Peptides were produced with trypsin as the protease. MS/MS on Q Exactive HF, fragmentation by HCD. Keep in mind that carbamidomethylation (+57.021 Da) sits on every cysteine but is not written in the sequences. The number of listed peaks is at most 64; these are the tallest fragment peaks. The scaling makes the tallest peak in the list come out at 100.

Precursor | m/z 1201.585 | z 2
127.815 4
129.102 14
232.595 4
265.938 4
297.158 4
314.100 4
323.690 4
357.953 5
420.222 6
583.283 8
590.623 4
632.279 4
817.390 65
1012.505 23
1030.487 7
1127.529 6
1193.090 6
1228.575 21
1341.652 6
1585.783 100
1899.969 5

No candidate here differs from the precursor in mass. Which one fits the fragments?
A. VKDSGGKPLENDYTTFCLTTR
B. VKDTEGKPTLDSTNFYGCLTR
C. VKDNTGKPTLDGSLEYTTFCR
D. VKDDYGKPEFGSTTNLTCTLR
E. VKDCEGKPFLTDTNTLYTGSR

The peptide is VKDCEGKPFLTDTNTLYTGSR (E).

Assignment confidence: 0.99
Ions assigned: 420.222 (y_4); 583.283 (y_5); 632.279 (b_5); 817.390 (b_7); 1012.505 (y_9); 1030.487 (y_18^2+); 1127.529 (y_10); 1193.090 (precursor-NH3^2+); 1228.575 (y_11); 1341.652 (y_12); 1585.783 (y_14); 1899.969 (y_17)